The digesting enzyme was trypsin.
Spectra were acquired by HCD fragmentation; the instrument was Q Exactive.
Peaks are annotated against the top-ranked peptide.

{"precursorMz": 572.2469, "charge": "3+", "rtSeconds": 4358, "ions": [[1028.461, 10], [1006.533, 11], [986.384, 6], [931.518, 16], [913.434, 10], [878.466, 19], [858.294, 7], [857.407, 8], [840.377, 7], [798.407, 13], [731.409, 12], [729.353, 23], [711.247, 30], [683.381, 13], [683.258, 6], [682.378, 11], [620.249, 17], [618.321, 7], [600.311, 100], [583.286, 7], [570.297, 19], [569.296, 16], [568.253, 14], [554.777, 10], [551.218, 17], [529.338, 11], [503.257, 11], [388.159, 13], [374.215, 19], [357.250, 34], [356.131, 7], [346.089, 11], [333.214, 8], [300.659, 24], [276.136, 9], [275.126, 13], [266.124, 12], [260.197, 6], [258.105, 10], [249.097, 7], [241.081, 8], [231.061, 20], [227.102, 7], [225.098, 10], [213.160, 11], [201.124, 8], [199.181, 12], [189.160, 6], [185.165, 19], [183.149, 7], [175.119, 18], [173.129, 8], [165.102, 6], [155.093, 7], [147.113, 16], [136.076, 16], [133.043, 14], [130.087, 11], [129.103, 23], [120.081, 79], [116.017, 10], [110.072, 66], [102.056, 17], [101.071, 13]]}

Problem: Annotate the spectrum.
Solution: immonium Q 101.07, immonium E 102.06, immonium H 110.07, immonium F 120.08, immonium C(cam) 133.04, immonium Y 136.08, y1 175.12, b2 225.10, internal EP 227.10, internal FQ 276.14, y5²⁺ 300.66, b5²⁺ 356.13, y3 374.22, b3 388.16, y4 503.26, b4 551.22, y5-NH3 583.29, y5 600.31, a5 683.26, b5 711.25, y6 729.35, y7-NH3 840.38, y7 857.41, b7 986.38

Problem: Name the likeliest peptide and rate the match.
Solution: HSYYC(+57.02)FQEPEAQR (99%)

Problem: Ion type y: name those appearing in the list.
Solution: y1, y3, y4, y5, y6 and y7.

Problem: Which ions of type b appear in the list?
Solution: b2, b3, b4, b5 and b7.